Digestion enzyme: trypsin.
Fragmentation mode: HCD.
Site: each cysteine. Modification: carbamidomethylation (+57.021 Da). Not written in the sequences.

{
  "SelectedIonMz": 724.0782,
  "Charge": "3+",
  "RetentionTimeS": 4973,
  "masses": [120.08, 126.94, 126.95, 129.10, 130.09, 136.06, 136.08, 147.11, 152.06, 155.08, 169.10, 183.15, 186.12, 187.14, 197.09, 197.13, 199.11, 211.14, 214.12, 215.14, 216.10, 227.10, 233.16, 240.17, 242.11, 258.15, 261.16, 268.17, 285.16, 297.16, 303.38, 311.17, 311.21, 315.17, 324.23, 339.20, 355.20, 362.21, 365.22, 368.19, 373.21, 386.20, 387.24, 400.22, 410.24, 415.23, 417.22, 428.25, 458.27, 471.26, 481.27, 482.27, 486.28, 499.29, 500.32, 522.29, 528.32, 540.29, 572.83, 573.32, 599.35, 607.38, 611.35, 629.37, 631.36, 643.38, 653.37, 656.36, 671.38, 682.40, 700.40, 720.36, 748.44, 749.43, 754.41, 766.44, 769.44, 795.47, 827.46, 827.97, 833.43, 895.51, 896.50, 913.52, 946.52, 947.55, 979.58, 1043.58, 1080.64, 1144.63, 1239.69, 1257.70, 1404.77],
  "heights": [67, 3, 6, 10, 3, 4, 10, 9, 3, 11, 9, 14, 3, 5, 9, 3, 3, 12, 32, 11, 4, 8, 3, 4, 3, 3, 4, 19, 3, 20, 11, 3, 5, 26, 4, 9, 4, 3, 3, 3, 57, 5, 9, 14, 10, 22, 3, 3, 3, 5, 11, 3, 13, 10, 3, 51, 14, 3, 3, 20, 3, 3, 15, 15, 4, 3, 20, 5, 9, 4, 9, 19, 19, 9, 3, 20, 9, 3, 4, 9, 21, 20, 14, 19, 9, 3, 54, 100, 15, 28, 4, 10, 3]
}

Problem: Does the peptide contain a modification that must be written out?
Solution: Yes, the peptide bears oxidation on M15.

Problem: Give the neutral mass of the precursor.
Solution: A neutral mass of 2169.213 Da follows from (m/z − 1.00728) × 3.

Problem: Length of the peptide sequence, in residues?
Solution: Length: 20 residues.

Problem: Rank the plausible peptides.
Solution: VNTIAPGLFLTPLLM[Oxidation]SLPEK
Probability: 0.99

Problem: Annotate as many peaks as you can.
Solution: 120.08 = imm. F, 129.10 = y1-H2O, 130.09 = y1-NH3, 147.11 = y1, 155.08 = internal PG, 169.10 = internal AP, 183.15 = internal PL-CO, 186.12 = a2, 187.14 = internal TI-CO, 197.09 = b2-NH3, 197.13 = internal TI-H2O, 199.11 = internal TP, 211.14 = internal PL, 214.12 = b2, 215.14 = internal TI, 216.10 = internal NT, 227.10 = internal PE, 233.16 = internal LF-CO, 258.15 = y2-H2O, 261.16 = internal LF, 268.17 = internal PGL, 297.16 = b3-H2O, 315.17 = b3, 324.23 = internal PLL, 339.20 = internal IAPG, 355.20 = y3-H2O, 362.21 = internal FLT, 373.21 = y3, 400.22 = internal NTIA, 410.24 = b4-H2O, 415.23 = internal PGLF, 417.22 = y7 2+, 428.25 = b4, 471.26 = internal PLLM[Oxidation], 481.27 = b5-H2O, 482.27 = b5-NH3, 486.28 = y4, 499.29 = b5, 522.29 = y9 2+, 528.32 = internal PGLFL, 572.83 = y10 2+, 573.32 = y5, 629.37 = y11 2+, 653.37 = b7, 656.36 = y6-CH4SO, 720.36 = y6, 748.44 = b8-H2O, 749.43 = b8-NH3, 766.44 = b8, 769.44 = y7-CH4SO, 827.46 = y15-H2O 2+, 827.97 = y15-NH3 2+, 833.43 = y7, 895.51 = b9-H2O, 896.50 = b9-NH3, 913.52 = b9, 946.52 = y8, 979.58 = y9-CH4SO, 1043.58 = y9, 1144.63 = y10, 1239.69 = y11-H2O, 1257.70 = y11, 1404.77 = y12